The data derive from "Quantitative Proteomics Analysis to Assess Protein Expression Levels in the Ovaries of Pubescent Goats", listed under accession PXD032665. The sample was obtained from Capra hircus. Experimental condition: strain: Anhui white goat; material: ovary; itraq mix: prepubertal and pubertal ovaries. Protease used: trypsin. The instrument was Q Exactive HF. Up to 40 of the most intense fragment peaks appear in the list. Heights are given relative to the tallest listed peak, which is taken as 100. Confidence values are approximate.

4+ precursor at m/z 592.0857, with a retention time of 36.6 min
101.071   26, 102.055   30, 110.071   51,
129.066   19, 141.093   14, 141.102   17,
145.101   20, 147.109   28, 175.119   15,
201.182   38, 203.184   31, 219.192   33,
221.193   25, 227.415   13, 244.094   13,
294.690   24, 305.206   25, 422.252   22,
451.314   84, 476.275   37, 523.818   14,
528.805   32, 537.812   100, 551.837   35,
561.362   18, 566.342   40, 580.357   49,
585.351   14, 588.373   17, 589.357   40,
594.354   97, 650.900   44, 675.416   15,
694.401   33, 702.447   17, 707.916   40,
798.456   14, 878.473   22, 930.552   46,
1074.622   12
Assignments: y(1) at 451.314, y(2) at 566.342, y(4) at 694.401, b(8) at 1074.622, b(8) 2+ at 537.812, b(9) 2+ at 594.354, b(10) 2+ at 650.900, b(11) 2+ at 707.916, b(8)-H2O 2+ at 528.805, b(9)-H2O 2+ at 585.351, GAD internal at 244.094, imm(Q) at 101.071, imm(E) at 102.055
Leading candidate: (itraq8)-SAGRPTISLLNEQGADK(itraq8)
Certainty: 90%
Close rivals: n/a
Modified residues: an iTRAQ 8-plex tag on the N-terminus and an iTRAQ 8-plex tag on K17
Molecular formula: C87[13C]14H173N29[15N]2O33
Calculated monoisotopic mass: 2364.3222 Da
Explained intensity: 45%
Cleavages seen: 7 of 16
Precursor neutral mass: 2364.314 Da